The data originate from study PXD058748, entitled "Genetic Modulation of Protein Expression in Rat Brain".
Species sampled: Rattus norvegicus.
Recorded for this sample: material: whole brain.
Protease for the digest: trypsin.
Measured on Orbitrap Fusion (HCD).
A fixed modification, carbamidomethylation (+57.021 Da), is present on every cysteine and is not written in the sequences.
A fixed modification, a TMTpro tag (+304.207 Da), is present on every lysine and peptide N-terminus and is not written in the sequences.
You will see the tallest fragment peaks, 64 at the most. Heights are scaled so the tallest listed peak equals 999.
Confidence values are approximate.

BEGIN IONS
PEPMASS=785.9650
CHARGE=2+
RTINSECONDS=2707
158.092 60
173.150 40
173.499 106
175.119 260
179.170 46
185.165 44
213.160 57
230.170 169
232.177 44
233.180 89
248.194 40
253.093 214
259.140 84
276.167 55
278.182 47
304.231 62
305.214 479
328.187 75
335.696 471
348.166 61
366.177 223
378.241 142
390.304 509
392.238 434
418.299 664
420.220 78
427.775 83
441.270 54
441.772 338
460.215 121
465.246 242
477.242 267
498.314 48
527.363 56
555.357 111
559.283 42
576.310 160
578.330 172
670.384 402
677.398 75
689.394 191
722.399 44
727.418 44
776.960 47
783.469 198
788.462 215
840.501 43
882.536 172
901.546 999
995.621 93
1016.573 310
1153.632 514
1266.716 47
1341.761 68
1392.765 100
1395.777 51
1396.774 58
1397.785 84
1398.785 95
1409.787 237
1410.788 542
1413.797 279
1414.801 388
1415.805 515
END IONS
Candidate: IHDIVLVGGSTR (70%); or IHDLVLVGGSTR (30%)
Observed mass: 1569.915 Da
Peak labels for the first candidate: 158.092 = y1-NH3 | 175.119 = y1 | 185.165 = int IV-CO | 213.160 = int IV | 253.093 = int HD | 259.140 = y2-NH3 | 276.167 = y2 | 305.214 = whole tag | 328.187 = int DIV | 366.177 = int HDI | 390.304 = a1 | 418.299 = b1 | 420.220 = y4 | 441.270 = int DIVL | 460.215 = y5-NH3 | 465.246 = int HDIV | 477.242 = y5 | 498.314 = b6 2+ | 527.363 = a2 | 555.357 = b2 | 559.283 = y6-NH3 | 576.310 = y6 | 670.384 = b3 | 689.394 = y7 | 776.960 = precursor-H2O 2+ | 783.469 = b4 | 788.462 = y8 | 882.536 = b5 | 901.546 = y9 | 995.621 = b6 | 1016.573 = y10 | 1153.632 = y11